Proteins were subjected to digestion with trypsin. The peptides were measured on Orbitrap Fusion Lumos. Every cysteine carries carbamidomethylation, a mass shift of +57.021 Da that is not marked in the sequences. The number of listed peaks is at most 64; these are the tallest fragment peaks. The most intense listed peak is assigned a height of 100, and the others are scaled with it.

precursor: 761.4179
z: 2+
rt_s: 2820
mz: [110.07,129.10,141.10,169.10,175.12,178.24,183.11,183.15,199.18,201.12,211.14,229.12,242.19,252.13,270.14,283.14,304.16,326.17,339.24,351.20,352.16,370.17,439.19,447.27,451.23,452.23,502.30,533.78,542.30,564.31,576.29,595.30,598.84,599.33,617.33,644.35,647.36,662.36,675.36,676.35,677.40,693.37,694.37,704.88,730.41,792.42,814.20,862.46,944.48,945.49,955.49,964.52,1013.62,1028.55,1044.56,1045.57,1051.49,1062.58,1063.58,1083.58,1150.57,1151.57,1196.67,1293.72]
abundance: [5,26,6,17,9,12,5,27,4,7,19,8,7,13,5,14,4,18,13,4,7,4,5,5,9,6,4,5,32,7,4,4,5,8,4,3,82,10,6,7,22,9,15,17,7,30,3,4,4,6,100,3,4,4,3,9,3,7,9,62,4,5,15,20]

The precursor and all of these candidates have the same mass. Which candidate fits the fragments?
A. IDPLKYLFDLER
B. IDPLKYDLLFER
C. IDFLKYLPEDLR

The answer is B. Matched b and y ion counts: 14 for A, 17 for B and 5 for C.

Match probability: 99%
Fragment matches:
  955.49 y7
  647.36 y10 2+
  1083.58 y8
  542.30 y8 2+
  792.42 y6
  183.15 int PL-CO
  677.40 y5
  1293.72 y10
  211.14 int PL
  326.17 b3
  704.88 y11 2+
  1196.67 y9
  339.24 int PLK
  451.23 y3
  175.12 y1
  229.12 b2
  201.12 a2
  242.19 int LK
  564.31 y4
  730.41 b6
  533.78 y8-NH3 2+
  598.84 y9 2+
  502.30 int PLKY
  304.16 y2
  617.33 int PLKYD